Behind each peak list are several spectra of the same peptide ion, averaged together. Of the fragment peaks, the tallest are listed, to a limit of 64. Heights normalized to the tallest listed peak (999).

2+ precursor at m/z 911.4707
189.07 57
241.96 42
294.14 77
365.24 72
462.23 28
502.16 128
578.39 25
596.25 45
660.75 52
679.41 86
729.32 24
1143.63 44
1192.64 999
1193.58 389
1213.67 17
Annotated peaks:
ion	m/z
y2	294.14
y3	365.24
y6	679.41
y11	1192.64
y12++	660.75
b2	189.07
b5	502.16
b11	1143.63
b14++	729.32
y4-NH3	462.23
b12-NH3	1213.67
y11 isotope	1193.58
Peptide matches:
  STANQKPTESVSLNAFK (probable)
Calculated mass: 1820.9268 Da; Matched intensity: 95%; From protein: Dipeptide and tripeptide permease A (dtpA, P77304); Taxon: Escherichia coli; Order taken from the database: S1-T2, A3-Q5, P7-V11, S12-N14, F16-K17

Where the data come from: Sample organism: Escherichia coli. Fragmented using HCD. Low-resolution MS/MS; allow 0.5 m/z on fragment masses.